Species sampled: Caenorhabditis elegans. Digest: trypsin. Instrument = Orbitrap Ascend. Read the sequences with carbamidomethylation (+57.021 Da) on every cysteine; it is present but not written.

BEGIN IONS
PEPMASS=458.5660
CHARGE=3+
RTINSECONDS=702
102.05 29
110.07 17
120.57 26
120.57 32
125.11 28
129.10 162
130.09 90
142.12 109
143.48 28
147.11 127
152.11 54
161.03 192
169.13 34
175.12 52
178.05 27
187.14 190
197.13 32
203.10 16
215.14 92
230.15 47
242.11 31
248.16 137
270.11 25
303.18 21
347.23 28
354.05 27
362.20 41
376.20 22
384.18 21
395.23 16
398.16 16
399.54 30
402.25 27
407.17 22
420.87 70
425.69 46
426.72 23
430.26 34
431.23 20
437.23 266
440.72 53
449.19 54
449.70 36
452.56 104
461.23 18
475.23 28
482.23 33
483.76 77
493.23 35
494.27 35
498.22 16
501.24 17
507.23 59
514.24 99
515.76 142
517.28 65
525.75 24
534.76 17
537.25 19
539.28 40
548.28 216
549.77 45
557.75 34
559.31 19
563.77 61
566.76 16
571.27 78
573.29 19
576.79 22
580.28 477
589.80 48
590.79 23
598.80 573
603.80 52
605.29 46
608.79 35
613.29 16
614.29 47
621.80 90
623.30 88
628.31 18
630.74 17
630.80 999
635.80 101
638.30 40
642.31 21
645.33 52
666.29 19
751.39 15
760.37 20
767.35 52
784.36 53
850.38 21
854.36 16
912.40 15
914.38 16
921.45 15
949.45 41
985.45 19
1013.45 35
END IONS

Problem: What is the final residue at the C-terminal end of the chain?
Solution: Lysine (K)

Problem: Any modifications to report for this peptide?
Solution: Yes. The peptide carries the following: oxidation on M8.

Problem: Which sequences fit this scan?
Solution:
* LTENRHEM(+15.99)VTK | 99%

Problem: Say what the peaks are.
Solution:
* 102.05 = immonium E
* 110.07 = immonium H
* 129.10 = y1-H2O
* 130.09 = y1-NH3
* 147.11 = y1
* 187.14 = a2
* 197.13 = b2-H2O
* 215.14 = b2
* 230.15 = y2-H2O
* 248.16 = y2
* 347.23 = y3
* 376.20 = b6++
* 420.87 = y10+++
* 430.26 = y4-CH4SO
* 437.23 = p-CH4SO+++
* 440.72 = b7++
* 452.56 = p-H2O+++
* 483.76 = y8-CH4SO++
* 494.27 = y4
* 501.24 = internal TENR
* 514.24 = b8++
* 515.76 = y8++
* 537.25 = internal ENRH
* 548.28 = y9-CH4SO++
* 559.31 = y5-CH4SO
* 563.77 = b9++
* 571.27 = y9-H2O++
* 580.28 = y9++
* 598.80 = y10-CH4SO++
* 614.29 = b10++
* 621.80 = y10-H2O++
* 623.30 = y5
* 630.80 = y10++
* 751.39 = b6
* 760.37 = y6